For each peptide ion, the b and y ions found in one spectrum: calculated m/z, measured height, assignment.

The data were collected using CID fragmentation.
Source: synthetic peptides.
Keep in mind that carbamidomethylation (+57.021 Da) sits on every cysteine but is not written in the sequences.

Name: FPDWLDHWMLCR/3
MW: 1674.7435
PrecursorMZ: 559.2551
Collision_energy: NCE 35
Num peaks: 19
245.128 6 b_2
335.150 3 y_2
360.155 5 b_3
383.180 9 y_5++
448.234 15 y_3
451.710 9 y_6++
456.206 10 b_7++
509.223 8 y_7++
546.235 3 b_4
549.246 11 b_8++
565.765 4 y_8++
579.274 24 y_4
614.766 4 b_9++
659.319 28 b_5
716.318 87 y_10++
765.353 100 y_5
774.346 5 b_6
902.412 1 y_6
911.405 11 b_7

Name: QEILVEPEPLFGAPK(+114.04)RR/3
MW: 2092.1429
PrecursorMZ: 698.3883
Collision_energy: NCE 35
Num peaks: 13
258.108 2 b_2
371.193 4 b_3
484.277 2 b_4
578.341 11 y_9++
583.345 3 b_5
642.862 2 y_10++
670.411 1 y_4
691.389 24 y_11++
712.388 1 b_6
755.910 100 y_12++
805.444 69 y_13++
861.986 44 y_14++
918.528 24 y_15++

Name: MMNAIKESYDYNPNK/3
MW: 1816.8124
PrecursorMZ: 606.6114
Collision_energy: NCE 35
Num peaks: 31
261.156 2 y_2
263.088 16 b_2
345.177 2 b_6++
358.208 10 y_3
375.674 1 y_6++
409.699 4 b_7++
448.168 2 b_4
453.215 4 b_8++
457.206 4 y_7++
472.251 8 y_4
500.722 4 y_8++
534.746 17 b_9++
561.252 2 b_5
565.243 4 y_9++
592.260 11 b_10++
629.291 2 y_10++
635.315 11 y_5
673.791 1 b_11++
689.347 6 b_6
721.352 1 y_12++
730.813 4 b_12++
750.342 18 y_6
778.373 89 y_13++
779.339 100 b_13++
818.390 4 b_7
836.361 5 b_14++
843.893 22 y_14++
905.422 2 b_8
913.405 8 y_7
1000.437 3 y_8
1129.480 2 y_9

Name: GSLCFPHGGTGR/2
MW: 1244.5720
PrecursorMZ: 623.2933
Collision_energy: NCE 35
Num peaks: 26
232.140 1 y_2
258.145 2 b_3
292.649 3 y_6++
333.188 2 y_3
341.175 4 y_7++
390.210 7 y_4
400.181 3 b_7++
414.709 2 y_8++
418.175 3 b_4
428.692 2 b_8++
447.231 19 y_5
457.203 3 b_9++
494.725 18 y_9++
507.727 2 b_10++
551.267 20 y_10++
565.244 7 b_5
584.290 8 y_6
594.783 33 y_11++
681.343 100 y_7
799.356 13 b_7
828.411 30 y_8
856.377 5 b_8
913.398 3 b_9
988.442 11 y_9
1014.446 2 b_10
1071.468 2 b_11

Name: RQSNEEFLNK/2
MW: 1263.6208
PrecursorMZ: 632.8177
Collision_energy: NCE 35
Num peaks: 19
261.156 28 y_2
285.167 2 b_2
372.199 2 b_3
374.240 12 y_3
446.201 4 b_7++
486.242 7 b_4
502.743 3 b_8++
521.308 32 y_4
559.765 2 b_9++
615.284 40 b_5
650.351 10 y_5
744.327 72 b_6
779.393 1 y_6
891.396 73 b_7
893.436 3 y_7
980.468 3 y_8
1004.480 100 b_8
1108.527 5 y_9
1118.522 41 b_9

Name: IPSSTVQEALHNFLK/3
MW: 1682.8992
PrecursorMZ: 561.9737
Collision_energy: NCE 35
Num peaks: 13
211.144 7 b_2
329.687 2 y_5++
421.748 4 y_7++
521.308 2 y_4
550.298 9 y_9++
599.833 4 y_10++
658.367 4 y_5
693.872 9 y_12++
713.383 2 b_7
737.388 76 y_13++
771.451 2 y_6
785.915 100 y_14++
842.488 4 y_7

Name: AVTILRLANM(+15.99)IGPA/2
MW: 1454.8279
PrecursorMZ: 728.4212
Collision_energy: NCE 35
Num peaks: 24
244.129 22 y_3
357.213 10 y_4
385.245 1 b_4
498.329 2 b_5
504.249 12 y_5
550.318 23 b_10++
592.845 15 y_11++
606.860 5 b_11++
618.292 52 y_6
635.371 36 b_12++
643.368 4 y_12++
654.430 15 b_6
683.897 60 b_13++
689.329 8 y_7
692.903 5 y_13++
767.514 10 b_7
802.413 12 y_8
838.551 71 b_8
952.594 18 b_9
958.514 8 y_9
1071.598 4 y_10
1099.629 28 b_10
1212.713 100 b_11
1269.735 80 b_12

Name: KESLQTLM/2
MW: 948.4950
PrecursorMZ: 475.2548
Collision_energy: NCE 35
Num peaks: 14
150.058 21 y_1
258.145 2 b_2
263.142 10 y_2
344.187 4 b_6++
345.177 2 b_3
364.190 17 y_3
400.729 32 b_7++
458.261 10 b_4
492.249 7 y_4
586.320 28 b_5
605.333 1 y_5
687.367 26 b_6
692.365 3 y_6
800.451 100 b_7

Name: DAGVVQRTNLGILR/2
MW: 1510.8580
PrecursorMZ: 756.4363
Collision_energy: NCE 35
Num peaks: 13
343.161 1 b_4
458.309 2 y_4
571.393 1 y_5
663.404 2 y_12++
685.436 2 y_6
698.923 100 y_13++
726.389 3 b_7
786.483 5 y_7
941.480 1 b_9
1054.564 3 b_10
1111.585 2 b_11
1224.670 3 b_12
1337.754 4 b_13

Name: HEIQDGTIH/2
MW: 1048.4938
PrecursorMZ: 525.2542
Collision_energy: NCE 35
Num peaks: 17
156.077 23 y_1
267.109 61 b_2
269.161 6 y_2
370.208 3 y_3
380.193 24 b_3
427.230 31 y_4
447.719 26 b_8++
456.725 2 y_8++
508.251 38 b_4
542.257 31 y_5
623.278 33 b_5
670.315 13 y_6
680.300 1 b_6
781.348 19 b_7
783.400 100 y_7
894.432 75 b_8
912.442 26 y_8